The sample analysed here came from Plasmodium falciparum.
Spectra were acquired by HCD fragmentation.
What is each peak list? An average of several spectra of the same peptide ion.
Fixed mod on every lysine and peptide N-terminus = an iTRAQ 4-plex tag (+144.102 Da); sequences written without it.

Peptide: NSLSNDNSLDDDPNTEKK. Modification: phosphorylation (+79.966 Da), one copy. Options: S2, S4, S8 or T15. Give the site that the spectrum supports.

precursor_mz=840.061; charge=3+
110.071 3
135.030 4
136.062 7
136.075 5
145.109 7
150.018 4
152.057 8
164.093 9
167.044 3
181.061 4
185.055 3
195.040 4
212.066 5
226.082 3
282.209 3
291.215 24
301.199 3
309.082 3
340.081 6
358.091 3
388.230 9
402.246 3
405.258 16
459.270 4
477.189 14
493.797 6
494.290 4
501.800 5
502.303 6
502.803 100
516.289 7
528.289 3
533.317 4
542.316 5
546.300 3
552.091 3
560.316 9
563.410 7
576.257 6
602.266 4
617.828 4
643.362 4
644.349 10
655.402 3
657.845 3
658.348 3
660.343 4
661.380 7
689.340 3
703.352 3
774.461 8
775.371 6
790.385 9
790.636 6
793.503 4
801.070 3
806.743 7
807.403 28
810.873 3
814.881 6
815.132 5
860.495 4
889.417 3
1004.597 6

When tested against b4 at 546.300, b5 at 660.343 and b7 at 889.417, the placement at S8 holds and the placement at S4 does not. There is a fit between b3 at 459.270, b5 at 660.343 and b7 at 889.417 and S8, and none between b3 at 459.270, b5 at 660.343 and b7 at 889.417 and S2. S8, not T15, is consistent with y6^2+ at 502.803, y7^2+ at 560.316 and y6 at 1004.597. The modification is assigned to S8: NSLSNDNS[Phospho]LDDDPNTEKK.

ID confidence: 99%
Peak identities:
y1	291.215
y2	563.410
y2^2+	282.209
y4	793.503
y6	1004.597
y6^2+	502.803
y7^2+	560.316
y8^2+	617.828
b3	459.270
b4	546.300
b5	660.343
b6	775.371
b7	889.417
y6-18^2+	493.797
y6-17^2+	494.290
b4-18	528.289
prec-98^3+	807.403
int(EK)	402.246
tag ion	145.109